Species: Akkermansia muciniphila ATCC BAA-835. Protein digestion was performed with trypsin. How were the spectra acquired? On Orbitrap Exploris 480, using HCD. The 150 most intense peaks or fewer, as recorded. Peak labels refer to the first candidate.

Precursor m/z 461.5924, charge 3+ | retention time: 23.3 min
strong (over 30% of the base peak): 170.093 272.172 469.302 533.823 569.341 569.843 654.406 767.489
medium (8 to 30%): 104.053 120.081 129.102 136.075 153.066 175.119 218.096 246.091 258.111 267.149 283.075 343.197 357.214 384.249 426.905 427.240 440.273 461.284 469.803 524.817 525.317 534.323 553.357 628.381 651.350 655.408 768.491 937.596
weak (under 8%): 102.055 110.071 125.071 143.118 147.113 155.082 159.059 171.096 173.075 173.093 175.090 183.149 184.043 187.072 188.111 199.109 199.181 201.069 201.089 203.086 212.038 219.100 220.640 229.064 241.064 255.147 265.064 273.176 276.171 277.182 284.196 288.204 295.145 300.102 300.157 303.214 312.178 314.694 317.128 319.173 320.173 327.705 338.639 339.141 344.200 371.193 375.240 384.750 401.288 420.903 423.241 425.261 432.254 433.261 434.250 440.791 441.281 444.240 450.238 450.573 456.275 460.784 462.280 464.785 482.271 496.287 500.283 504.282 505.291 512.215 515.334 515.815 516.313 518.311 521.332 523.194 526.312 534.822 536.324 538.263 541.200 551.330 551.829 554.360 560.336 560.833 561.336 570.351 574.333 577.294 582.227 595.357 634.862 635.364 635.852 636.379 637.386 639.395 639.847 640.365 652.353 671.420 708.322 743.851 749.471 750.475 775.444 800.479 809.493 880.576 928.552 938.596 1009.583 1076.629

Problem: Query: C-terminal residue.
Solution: K = lysine.

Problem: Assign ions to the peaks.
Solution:
147.113,y1 +K
303.214,y2 +R
440.273,y3 +H
220.640,y3^2
553.357,y4 +L
277.182,y4^2
654.406,y5 +T
327.705,y5^2
767.489,y6 +L
384.249,y6^2
880.576,y7 +L
440.791,y7^2
937.596,y8 +G
469.302,y8^2
533.823,y9^2 +E
569.341,y10^2 +A
634.862,y11^2 +M
246.091,b2 +NM
317.128,b3 +A
129.102,y1-18
375.240,y6-18^2
524.817,y9-18^2
560.336,y10-18^2
229.064,b2-17
300.102,b3-17
218.096,a2
173.093,int AE-28
175.090,int MA-28
187.072,int EG
201.089,int AE
203.086,int MA
258.111,int AEG
284.196,int GLL
300.157,int EGL
371.193,int AEGL
102.055,Imm-E
104.053,Imm-M
110.071,Imm-H
219.100,a2+i
384.750,y6^2+i
441.281,y3+i
469.803,y8^2+i
525.317,y9-18^2+i
534.323,y9^2+i
534.822,y9^2+2i
554.360,y4+i
560.833,y10-18^2+i
561.336,y10-18^2+2i
569.843,y10^2+i
635.364,y11^2+i
655.408,y5+i
768.491,y6+i
938.596,y8+i

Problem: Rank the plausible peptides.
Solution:
- NMAEGLLTLHRK, 99%
Probable second peptide in the scan: FFKLDPR/2 at m/z 461.76, with y1 175.119, y2 272.172, b2 295.145, b3 423.241, y4 500.283, b4 536.324, y5 628.381, b5 651.350, y6 775.444